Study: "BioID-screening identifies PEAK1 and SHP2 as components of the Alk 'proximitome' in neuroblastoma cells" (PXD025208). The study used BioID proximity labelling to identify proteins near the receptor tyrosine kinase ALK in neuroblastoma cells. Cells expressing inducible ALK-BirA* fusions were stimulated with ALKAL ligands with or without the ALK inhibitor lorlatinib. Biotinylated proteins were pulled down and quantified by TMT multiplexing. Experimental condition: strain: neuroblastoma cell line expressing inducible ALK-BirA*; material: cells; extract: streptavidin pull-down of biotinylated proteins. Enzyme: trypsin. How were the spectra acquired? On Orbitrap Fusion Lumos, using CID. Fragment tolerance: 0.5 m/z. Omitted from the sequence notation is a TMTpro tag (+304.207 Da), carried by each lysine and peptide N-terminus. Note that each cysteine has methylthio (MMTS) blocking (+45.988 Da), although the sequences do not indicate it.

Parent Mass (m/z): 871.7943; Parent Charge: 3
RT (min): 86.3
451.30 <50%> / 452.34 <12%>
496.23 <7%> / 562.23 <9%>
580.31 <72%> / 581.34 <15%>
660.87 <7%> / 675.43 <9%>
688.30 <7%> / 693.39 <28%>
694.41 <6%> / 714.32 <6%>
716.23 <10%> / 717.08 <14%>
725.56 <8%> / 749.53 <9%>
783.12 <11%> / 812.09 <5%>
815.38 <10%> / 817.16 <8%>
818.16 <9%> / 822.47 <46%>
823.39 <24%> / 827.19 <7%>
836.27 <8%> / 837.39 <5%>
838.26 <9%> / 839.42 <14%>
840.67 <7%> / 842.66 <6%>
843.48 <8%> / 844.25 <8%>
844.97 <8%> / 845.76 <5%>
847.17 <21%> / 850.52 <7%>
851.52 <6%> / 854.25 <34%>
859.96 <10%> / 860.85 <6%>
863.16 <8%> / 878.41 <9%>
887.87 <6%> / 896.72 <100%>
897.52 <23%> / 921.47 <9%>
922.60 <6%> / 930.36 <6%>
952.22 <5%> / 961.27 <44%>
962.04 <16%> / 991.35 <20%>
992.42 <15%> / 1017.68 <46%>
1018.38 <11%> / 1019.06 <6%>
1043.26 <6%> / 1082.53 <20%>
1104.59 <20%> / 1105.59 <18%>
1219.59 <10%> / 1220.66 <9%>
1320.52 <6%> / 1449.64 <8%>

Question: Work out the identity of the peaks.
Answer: 451.30 (y(1)), 452.34 (y(1) M+1), 496.23 (b(6)^2), 562.23 (y(2)-18), 580.31 (y(2)), 581.34 (y(2) M+1), 660.87 (b(9)^2), 675.43 (y(3)-18), 693.39 (y(3)), 694.41 (y(3) M+1), 725.56 (b(10)^2), 783.12 (b(11)^2), 812.09 (y(11)^2), 822.47 (y(4)), 823.39 (y(4) M+1), 847.17 (b(12)^2), 859.96 (y(12)-17^2 or y(12)-18^2), 878.41 (b(5)), 896.72 (b(13)^2), 921.47 (y(5)), 922.60 (y(5) M+1), 961.27 (b(14)^2), 991.35 (b(6)), 992.42 (b(6) M+1), 1017.68 (b(15)^2), 1104.59 (b(7)), 1105.59 (b(7) M+1), 1219.59 (b(8)), 1220.66 (b(8) M+1), 1320.52 (b(9)), 1449.64 (b(10))

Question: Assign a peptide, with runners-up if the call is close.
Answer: SDLEEILDTEDQVEIEK (confidence 99%)

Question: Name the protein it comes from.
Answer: Centlein (CNTLN, Q9NXG0), residues 1335 to 1351.

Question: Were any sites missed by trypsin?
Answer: None were missed.

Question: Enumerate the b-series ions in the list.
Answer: b5, b6, b7, b8, b9, b10, b11, b12, b13, b14 and b15.